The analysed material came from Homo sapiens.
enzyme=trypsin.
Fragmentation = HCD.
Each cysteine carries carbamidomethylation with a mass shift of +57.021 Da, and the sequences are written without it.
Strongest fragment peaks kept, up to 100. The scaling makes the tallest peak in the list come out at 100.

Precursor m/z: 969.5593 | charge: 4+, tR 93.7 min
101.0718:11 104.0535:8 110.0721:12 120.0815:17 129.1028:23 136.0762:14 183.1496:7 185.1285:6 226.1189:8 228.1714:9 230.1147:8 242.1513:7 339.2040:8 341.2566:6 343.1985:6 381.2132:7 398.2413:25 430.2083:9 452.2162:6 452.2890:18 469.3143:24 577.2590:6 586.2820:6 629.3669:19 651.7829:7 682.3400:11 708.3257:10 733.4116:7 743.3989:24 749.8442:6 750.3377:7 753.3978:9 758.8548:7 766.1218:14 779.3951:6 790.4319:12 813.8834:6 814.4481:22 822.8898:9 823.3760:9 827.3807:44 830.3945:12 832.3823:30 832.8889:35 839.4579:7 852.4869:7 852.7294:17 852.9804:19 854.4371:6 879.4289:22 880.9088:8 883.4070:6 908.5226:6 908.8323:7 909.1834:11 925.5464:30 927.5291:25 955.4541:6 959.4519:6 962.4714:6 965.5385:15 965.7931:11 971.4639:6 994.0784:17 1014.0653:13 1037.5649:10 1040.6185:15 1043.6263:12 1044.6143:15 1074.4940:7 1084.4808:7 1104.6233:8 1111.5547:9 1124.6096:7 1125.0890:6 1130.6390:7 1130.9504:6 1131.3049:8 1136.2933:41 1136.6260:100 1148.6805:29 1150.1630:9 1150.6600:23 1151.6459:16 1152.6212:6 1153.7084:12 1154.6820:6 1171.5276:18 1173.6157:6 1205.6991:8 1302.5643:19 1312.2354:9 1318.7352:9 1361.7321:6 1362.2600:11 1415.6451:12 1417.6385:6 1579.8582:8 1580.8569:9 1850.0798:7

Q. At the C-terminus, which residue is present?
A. The residue is lysine (K).

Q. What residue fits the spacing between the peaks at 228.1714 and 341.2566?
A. The distance between the peaks is 113.0852, which fits the residue mass of leucine or isoleucine (L/I), 113.0841.

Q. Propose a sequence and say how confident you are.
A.
  VKLQPPSGTELPAFNPIVHPSAITQVLLLANPQKEK [very strong]

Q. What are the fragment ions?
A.
mz,ion
629.3669,y(5)
743.3989,y(6)
814.4481,y(7)
927.5291,y(8)
1040.6185,y(9)
1153.7084,y(10)
1850.0798,y(17)
925.5464,y(17)^2+
994.0784,y(18)^2+
1043.6263,y(19)^2+
1148.6805,y(21)^2+
766.1218,y(21)^3+
1205.6991,y(22)^2+
909.1834,y(25)^3+
1136.2933,y(32)^3+
228.1714,b(2)
341.2566,b(3)
469.3143,b(4)
908.5226,b(9)
1037.5649,b(10)
1150.6600,b(11)
1318.7352,b(13)
733.4116,b(14)^2+
1579.8582,b(15)
790.4319,b(15)^2+
1312.2354,b(25)^2+
129.1028,y(1)-H2O
452.2890,b(4)-NH3
339.2040,int LQP
343.1985,int ITQ
430.2083,int PAFN
101.0718,immonium Q
110.0721,immonium H
120.0815,immonium F
1136.6260,y(32)^3+ iso1
1580.8569,b(15) iso1

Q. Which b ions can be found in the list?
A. b2, b3, b4, b9, b10, b11, b13, b14, b15 and b25.

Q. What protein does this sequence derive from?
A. ADP-ribosylation factor-binding protein GGA1 (GGA1, Q9UJY5), residues 570 to 605.